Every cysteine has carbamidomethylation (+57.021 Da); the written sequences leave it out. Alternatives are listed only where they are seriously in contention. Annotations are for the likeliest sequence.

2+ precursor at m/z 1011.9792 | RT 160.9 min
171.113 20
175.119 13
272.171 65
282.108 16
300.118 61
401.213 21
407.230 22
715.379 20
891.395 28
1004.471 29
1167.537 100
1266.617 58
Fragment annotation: y1 +R at 175.119, y2 +P at 272.171, y3 +E at 401.213, y7 at 891.395, y8 +L at 1004.471, y9 +Y at 1167.537, y10 +V at 1266.617, b2 +VA at 171.113, internal PSD-H2O at 282.108, internal PSD at 300.118
Candidates:
1) VATPSDWVYLNNFDEPR (99%)
PTMs: none | Theoretical neutral mass: 2021.9483 Da | Explained intensity: 91% | Backbone bonds with an ion: 8 of 16 | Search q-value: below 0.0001 | Source protein: endopeptidase La (PA4576, Q9HVK8) | Observed mass: 2021.944 Da | Residues whose order the peaks leave open: V1-A2, T3-W7, N11-D14

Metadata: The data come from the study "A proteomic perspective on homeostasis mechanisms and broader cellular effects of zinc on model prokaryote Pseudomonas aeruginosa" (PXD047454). In terms of species, the sample is from Pseudomonas aeruginosa PAO1. Recorded for this sample: material: cells; medium: M9 minimal medium; time: 16 h (mid-log phase). Cleavage enzyme: trypsin. The experiment used Q Exactive as its mass spectrometer.